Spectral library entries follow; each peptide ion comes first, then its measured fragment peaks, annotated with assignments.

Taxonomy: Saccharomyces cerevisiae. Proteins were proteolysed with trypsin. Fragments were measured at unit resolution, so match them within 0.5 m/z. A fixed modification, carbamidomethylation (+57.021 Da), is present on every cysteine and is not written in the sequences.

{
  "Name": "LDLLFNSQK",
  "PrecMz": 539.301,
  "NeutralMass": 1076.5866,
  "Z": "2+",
  "Mz": [229.16, 275.21, 296.24, 312.20, 314.25, 342.24, 343.25, 362.24, 409.31, 425.28, 432.24, 442.23, 449.26, 455.33, 459.26, 476.28, 489.31, 509.28, 531.34, 551.33, 553.32, 572.33, 590.33, 607.33, 623.35, 624.35, 625.36, 659.86, 667.41, 719.41, 736.43, 737.44, 738.43, 785.47, 801.47, 849.52, 850.52, 851.53, 964.56, 965.55],
  "ab": [142, 64, 83, 46, 62, 276, 107, 94, 71, 53, 52, 57, 43, 68, 43, 107, 51, 43, 53, 58, 55, 53, 40, 44, 1000, 307, 139, 61, 121, 49, 636, 259, 39, 56, 55, 381, 120, 88, 131, 143],
  "label": ["b2+", "y2+", "", "y5++", "a3+", "b3+", "", "y3+", "", "y7++", "", "", "", "b4+", "y4-NH3+", "y4+", "", "", "", "", "", "", "", "", "y5+", "y5+ isotope", "", "", "", "y6-NH3+", "y6+", "y6+ isotope", "", "b7-H2O+", "", "y7+", "y7+ isotope", "", "y8+", ""]
}
Est. probability: 99%

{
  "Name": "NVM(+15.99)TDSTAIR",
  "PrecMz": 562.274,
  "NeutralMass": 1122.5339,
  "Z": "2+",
  "Mz": [343.19, 359.28, 361.20, 361.24, 373.24, 429.26, 446.75, 447.75, 455.76, 456.26, 460.33, 460.75, 473.80, 478.29, 496.29, 496.79, 501.28, 501.78, 505.30, 505.80, 510.29, 510.78, 530.32, 530.81, 547.36, 548.36, 553.31, 645.38, 662.38, 663.39, 745.42, 763.43, 764.44, 801.37, 846.47, 847.47, 910.47, 911.47, 912.48, 1019.52],
  "ab": [87, 87, 201, 58, 96, 63, 161, 81, 291, 141, 96, 59, 108, 187, 148, 82, 173, 197, 81, 218, 374, 172, 102, 179, 379, 62, 210, 59, 435, 104, 117, 1000, 473, 68, 243, 221, 649, 363, 148, 115],
  "label": ["b3-H2O+", "y3+", "b3+", "", "", "", "", "", "y8++", "", "y4+", "", "", "", "", "", "", "", "y9++", "", "", "", "y5-NH3+", "", "y5+", "y5+ isotope", "prec-H2O++", "y6-NH3+", "y6+", "y6+ isotope", "y7-H2O+", "y7+", "y7+ isotope", "", "", "", "y8+", "y8+ isotope", "", ""]
}
Est. probability: 99%